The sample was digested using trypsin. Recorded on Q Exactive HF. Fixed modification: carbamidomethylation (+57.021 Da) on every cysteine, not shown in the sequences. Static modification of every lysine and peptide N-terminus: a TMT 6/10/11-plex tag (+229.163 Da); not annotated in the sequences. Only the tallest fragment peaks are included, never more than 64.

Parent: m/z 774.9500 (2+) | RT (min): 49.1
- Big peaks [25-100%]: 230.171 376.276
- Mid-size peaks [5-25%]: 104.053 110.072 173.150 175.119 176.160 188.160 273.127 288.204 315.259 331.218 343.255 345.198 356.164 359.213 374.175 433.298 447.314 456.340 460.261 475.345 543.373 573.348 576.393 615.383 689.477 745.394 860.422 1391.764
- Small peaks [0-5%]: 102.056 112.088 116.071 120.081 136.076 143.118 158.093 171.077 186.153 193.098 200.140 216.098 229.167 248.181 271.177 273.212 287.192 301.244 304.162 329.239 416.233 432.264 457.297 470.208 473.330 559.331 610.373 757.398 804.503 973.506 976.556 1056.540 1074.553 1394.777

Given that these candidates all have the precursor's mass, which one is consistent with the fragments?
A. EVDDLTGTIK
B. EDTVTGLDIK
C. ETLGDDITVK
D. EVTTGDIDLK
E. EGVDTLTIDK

(C)
How many b and y ions match? 2 for A, 2 for B, 13 for C, 3 for D and 3 for E.

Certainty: very high, 99%
Ion assignments:
376.276	y1
475.345	y2
576.393	y3
689.477	y4
804.503	y5
976.556	y7
359.213	b1
460.261	b2
573.348	b3
745.394	b5
860.422	b6
973.506	b7
1074.553	b8
1056.540	b8-H2O
331.218	a1
432.264	a2
102.056	immonium E
230.171	intact tag